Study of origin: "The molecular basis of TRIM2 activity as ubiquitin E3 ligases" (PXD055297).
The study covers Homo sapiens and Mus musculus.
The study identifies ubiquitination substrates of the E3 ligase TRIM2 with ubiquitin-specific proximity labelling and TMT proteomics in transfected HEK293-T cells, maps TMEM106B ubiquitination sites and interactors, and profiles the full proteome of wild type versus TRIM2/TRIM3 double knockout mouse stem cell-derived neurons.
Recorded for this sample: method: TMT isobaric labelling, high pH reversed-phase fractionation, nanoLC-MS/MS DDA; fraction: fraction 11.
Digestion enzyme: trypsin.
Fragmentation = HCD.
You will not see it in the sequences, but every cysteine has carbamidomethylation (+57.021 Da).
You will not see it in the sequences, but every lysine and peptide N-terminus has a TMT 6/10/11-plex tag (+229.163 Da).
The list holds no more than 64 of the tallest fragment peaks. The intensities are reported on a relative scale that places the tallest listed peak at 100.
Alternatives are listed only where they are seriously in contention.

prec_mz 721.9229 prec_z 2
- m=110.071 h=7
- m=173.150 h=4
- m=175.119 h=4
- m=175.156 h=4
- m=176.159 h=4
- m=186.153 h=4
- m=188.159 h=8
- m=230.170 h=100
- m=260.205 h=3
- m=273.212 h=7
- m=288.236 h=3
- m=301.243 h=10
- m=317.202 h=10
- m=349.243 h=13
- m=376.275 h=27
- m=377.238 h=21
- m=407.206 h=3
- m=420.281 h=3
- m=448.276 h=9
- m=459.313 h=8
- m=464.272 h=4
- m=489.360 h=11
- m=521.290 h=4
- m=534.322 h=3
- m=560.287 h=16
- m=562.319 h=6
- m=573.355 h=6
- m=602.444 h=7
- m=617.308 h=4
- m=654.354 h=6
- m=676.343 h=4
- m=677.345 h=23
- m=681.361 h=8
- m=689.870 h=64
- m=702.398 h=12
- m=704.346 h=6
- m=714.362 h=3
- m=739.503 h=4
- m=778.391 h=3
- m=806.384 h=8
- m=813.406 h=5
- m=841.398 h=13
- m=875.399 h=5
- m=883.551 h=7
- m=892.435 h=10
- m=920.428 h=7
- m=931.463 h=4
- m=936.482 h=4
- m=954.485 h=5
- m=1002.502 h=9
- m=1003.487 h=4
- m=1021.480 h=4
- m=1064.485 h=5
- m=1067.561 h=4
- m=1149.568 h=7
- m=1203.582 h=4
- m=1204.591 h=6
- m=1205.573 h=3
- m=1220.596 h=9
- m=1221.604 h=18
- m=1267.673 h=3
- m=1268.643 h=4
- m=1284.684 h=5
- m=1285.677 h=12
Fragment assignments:
230.170: whole tag
376.275: y1
560.287: b3
841.398: b6
489.360: y2
317.202: b1
883.551: y6
602.444: y3
110.071: H immonium
704.346: b5
954.485: b7
813.406: a6
676.343: a5
1067.561: b8
617.308: b4
739.503: y4
936.482: b7-H2O
Peptide candidates:
  SQDGSHLLK, confident
Modified residues: only the fixed ones
Calculated monoisotopic mass: 1441.8295 Da
Intensity explained: 38%
Cleavages seen: 7 of 8
Measured neutral mass: 1441.831 Da